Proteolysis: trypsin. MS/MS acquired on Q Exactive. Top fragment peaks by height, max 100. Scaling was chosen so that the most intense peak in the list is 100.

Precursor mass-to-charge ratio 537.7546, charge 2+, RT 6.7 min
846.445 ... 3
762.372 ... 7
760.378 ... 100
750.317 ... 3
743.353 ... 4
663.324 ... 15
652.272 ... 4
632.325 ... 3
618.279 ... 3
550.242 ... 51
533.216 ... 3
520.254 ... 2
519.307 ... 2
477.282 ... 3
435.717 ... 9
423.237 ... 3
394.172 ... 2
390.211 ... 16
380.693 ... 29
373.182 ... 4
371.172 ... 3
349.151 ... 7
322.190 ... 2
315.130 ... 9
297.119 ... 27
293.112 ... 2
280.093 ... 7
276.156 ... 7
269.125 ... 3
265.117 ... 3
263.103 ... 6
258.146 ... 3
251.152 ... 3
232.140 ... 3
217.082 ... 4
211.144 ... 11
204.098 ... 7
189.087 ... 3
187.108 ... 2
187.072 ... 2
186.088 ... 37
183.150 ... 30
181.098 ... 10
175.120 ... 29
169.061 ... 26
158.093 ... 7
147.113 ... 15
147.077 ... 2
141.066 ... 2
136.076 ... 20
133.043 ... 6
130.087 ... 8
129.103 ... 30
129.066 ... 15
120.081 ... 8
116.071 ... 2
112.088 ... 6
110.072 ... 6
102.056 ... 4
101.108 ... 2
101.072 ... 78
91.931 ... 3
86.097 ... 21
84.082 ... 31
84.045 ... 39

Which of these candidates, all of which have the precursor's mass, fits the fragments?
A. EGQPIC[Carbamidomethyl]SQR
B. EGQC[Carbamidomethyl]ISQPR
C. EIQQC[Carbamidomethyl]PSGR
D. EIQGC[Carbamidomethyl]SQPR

A
Matched fragment ions of the b and y series: 8 for A, 5 for B, 2 for C and 1 for D.

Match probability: 99%
Matched peaks: y6 = 760.378, imm Q = 101.072, y4 = 550.242, imm E-H2O = 84.045, int. GQ = 186.088, int. PI-CO = 183.150, y1 = 175.120, y6++ = 380.693, b3-H2O = 297.119, b2-H2O = 169.061, imm L/I = 86.097, y3 = 390.211, y5 = 663.324, int. PI = 211.144, y7-H2O++ = 435.717, b3 = 315.130, y1-NH3 = 158.093, imm R-NH3 = 112.088, imm C(cam) = 133.043, a1 = 102.056, y3-NH3 = 373.182, y6-NH3 = 743.353, y4-NH3 = 533.216, b2 = 187.072, b4-H2O = 394.172